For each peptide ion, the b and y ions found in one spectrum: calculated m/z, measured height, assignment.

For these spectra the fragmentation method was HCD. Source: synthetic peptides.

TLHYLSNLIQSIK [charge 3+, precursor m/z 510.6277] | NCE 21
BEGIN PEAKS
	147.113 = 6 y(1)
	215.139 = 1 b(2)
	238.147 = 3 y(4)²⁺
	260.197 = 2 y(2)
	294.689 = 14 y(5)²⁺
	314.676 = 2 b(5)²⁺
	347.229 = 12 y(3)
	351.231 = 11 y(6)²⁺
	352.198 = 2 b(3)
	358.192 = 3 b(6)²⁺
	408.253 = 6 y(7)²⁺
	415.214 = 13 b(7)²⁺
	451.769 = 3 y(8)²⁺
	471.756 = 36 b(8)²⁺
	475.287 = 100 y(4)
	515.261 = 3 b(4)
	528.298 = 9 b(9)²⁺
	588.372 = 97 y(5)
	592.327 = 2 b(10)²⁺
	628.345 = 7 b(5)
	635.843 = 1 b(11)²⁺
	658.372 = 3 y(11)²⁺
	701.456 = 18 y(6)
	715.377 = 8 b(6)
	815.499 = 5 y(7)
	829.420 = 32 b(7)
	902.531 = 1 y(8)
	942.504 = 28 b(8)
	1055.588 = 1 b(9)
END PEAKS

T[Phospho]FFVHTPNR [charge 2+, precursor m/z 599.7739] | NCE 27
BEGIN PEAKS
	175.119 = 12 y(1)
	312.664 = 19 y(5)²⁺
	329.090 = 3 b(2)
	362.198 = 19 y(6)²⁺
	386.215 = 41 y(3)
	435.733 = 41 y(7)²⁺
	476.158 = 7 b(3)
	487.262 = 60 y(4)
	509.267 = 34 y(8)²⁺
	624.321 = 100 y(5)
	723.390 = 98 y(6)
	870.458 = 26 y(7)
	1017.526 = 11 y(8)
END PEAKS

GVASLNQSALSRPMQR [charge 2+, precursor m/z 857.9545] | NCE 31
BEGIN PEAKS
	157.097 = 19 b(2)
	175.119 = 86 y(1)
	228.134 = 30 b(3)
	303.178 = 8 y(2)
	315.166 = 19 b(4)
	523.282 = 10 y(9)²⁺
	531.271 = 100 y(4)
	644.333 = 11 y(11)²⁺
	670.352 = 26 b(7)
	700.875 = 17 y(12)²⁺
	744.391 = 30 y(13)²⁺
	757.384 = 52 b(8)
	770.899 = 13 b(15)²⁺
	779.910 = 40 y(14)²⁺
	941.505 = 48 b(10)
	1028.537 = 75 b(11)
	1045.557 = 15 y(9)
	1184.638 = 60 b(12)
	1287.659 = 22 y(11)
	1540.790 = 44 b(15)
	1558.812 = 30 y(14)
END PEAKS

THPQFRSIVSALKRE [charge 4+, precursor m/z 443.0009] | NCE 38
BEGIN PEAKS
	148.060 = 8 y(1)
	216.632 = 1 y(3)²⁺
	239.114 = 100 b(2)
	273.174 = 10 y(4)²⁺
	304.162 = 15 y(2)
	308.692 = 5 y(5)²⁺
	352.208 = 15 y(6)²⁺
	356.198 = 4 b(9)³⁺
	401.743 = 4 y(7)²⁺
	427.717 = 5 b(7)²⁺
	432.257 = 54 y(3)
	484.259 = 7 b(8)²⁺
	510.963 = 12 y(13)³⁺
	533.793 = 3 b(9)²⁺
	545.341 = 39 y(4)
	577.309 = 1 b(10)²⁺
	579.851 = 5 y(10)²⁺
	612.828 = 1 b(11)²⁺
	616.378 = 23 y(5)
	653.385 = 43 y(11)²⁺
	703.410 = 78 y(6)
	717.415 = 59 y(12)²⁺
	765.941 = 5 y(13)²⁺
	802.478 = 17 y(7)
	1002.594 = 7 y(9)
END PEAKS

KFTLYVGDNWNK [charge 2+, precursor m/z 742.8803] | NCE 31
BEGIN PEAKS
	147.113 = 28 y(1)
	261.156 = 64 y(2)
	276.171 = 59 b(2)
	377.218 = 23 b(3)
	447.235 = 23 y(3)
	490.302 = 28 b(4)
	561.278 = 54 y(4)
	653.366 = 26 b(5)
	676.305 = 13 y(5)
	733.326 = 100 y(6)
	752.434 = 28 b(6)
	809.456 = 3 b(7)
	832.395 = 72 y(7)
	924.483 = 15 b(8)
	995.458 = 80 y(8)
	1038.526 = 15 b(9)
	1108.542 = 36 y(9)
	1209.590 = 72 y(10)
	1224.605 = 8 b(10)
	1338.648 = 8 b(11)
	1356.658 = 36 y(11)
END PEAKS